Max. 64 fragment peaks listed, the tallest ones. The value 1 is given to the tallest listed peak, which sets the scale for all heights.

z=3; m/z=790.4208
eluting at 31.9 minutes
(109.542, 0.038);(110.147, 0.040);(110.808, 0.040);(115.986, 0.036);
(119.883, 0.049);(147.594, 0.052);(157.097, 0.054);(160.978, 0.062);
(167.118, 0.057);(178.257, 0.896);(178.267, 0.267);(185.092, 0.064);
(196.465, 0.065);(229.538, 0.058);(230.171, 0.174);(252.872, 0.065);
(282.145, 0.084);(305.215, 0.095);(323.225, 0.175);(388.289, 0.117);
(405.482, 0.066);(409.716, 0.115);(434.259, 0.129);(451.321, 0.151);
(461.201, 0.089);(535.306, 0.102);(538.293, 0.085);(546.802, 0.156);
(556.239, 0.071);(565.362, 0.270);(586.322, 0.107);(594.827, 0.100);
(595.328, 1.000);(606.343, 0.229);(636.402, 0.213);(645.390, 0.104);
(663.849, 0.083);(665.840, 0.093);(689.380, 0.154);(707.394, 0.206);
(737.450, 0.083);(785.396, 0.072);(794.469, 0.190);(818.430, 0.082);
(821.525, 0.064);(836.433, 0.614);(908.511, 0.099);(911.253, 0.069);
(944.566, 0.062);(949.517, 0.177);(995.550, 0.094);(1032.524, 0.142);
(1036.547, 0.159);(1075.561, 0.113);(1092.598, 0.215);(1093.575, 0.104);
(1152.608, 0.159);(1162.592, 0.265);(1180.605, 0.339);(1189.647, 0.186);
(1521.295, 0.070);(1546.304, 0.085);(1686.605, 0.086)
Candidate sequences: {"(+304.21)-ETATELSGSPPSNGTANK(+304.21)": "99%"}
Monoisotopic mass: 2368.2367 Da
Mass error: +1.6 ppm
Share of listed intensity explained: 63%
Cleavages seen: 17 of 17
Precursor neutral mass: 2368.241 Da
Annotation: 595.33 is y9++, 836.43 is b5, 1180.61 is b9, 565.36 is y2, 1162.59 is b9-H2O, 606.34 is b3, 1092.60 is y8, 636.40 is y3, 707.39 is b4, 794.47 is y5, 1189.65 is y9, 949.52 is b6, 1036.55 is b7, 1152.61 is a9, 546.80 is y8++, 689.38 is b4-H2O, 451.32 is y1, 434.26 is b1, 1075.56 is b8-H2O, 586.32 is y9-H2O++, 1093.58 is b8, 535.31 is b2, 908.51 is y6, 305.22 is cleaved tag, 995.55 is y7, 538.29 is y8-NH3++, 282.15 is SPP internal, 737.45 is y4, 818.43 is b5-H2O, 185.09 is SP internal, 157.10 is SP-CO internal

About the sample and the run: The sample was obtained from Mus musculus. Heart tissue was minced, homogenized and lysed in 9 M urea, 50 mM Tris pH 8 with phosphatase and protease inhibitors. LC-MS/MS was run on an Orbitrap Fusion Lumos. Proteins were subjected to digestion with trypsin. Instrument = Orbitrap Fusion Lumos; fragmentation = HCD.